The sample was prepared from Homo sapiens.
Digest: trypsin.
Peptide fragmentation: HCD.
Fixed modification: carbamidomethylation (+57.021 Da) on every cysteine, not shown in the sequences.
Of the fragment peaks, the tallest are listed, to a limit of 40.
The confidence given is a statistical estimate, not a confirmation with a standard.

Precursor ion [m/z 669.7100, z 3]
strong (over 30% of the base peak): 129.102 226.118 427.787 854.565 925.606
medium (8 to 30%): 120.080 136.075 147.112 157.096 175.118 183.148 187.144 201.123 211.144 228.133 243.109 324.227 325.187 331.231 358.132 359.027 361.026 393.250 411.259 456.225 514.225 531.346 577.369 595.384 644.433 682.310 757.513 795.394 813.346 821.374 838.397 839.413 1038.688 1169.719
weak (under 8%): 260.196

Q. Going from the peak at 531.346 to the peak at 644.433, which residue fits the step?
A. The residue mass of leucine or isoleucine (L/I) is 113.084, which matches the gap of 113.087.

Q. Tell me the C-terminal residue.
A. K (lysine).

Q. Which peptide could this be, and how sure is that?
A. (+43.01)-INQDPQVMLAPLISIALK
Confidence: 99%

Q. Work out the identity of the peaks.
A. a1+ at 129.102 | y1+ at 147.112 | b1+ at 157.096 | int. PL-CO at 183.148 | int. IS at 201.123 | int. PL at 211.144 | int. PQ at 226.118 | int. QV at 228.133 | int. NQ at 243.109 | y2+ at 260.196 | int. PLI at 324.227 | int. PQV at 325.187 | y3+ at 331.231 | int. NQD at 358.132 | int. PLIS at 411.259 | y8++ at 427.787 | int. PQVM at 456.225 | b4+ at 514.225 | y5+ at 531.346 | y6+ at 644.433 | y7+ at 757.513 | b7-NH3+ at 821.374 | b7+ at 838.397 | y8+ at 854.565 | y9+ at 925.606 | y10+ at 1038.688 | y11+ at 1169.719

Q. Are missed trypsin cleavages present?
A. Zero missed sites.

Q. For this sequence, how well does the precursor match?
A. Taking 669.7151 as the calculated m/z, the error equals -7.6 ppm.

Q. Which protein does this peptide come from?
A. Phosphoglucomutase-1 (PGM1, P36871), residues 528 to 545.

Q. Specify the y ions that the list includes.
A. y1, y2, y3, y5, y6, y7, y8, y9, y10 and y11.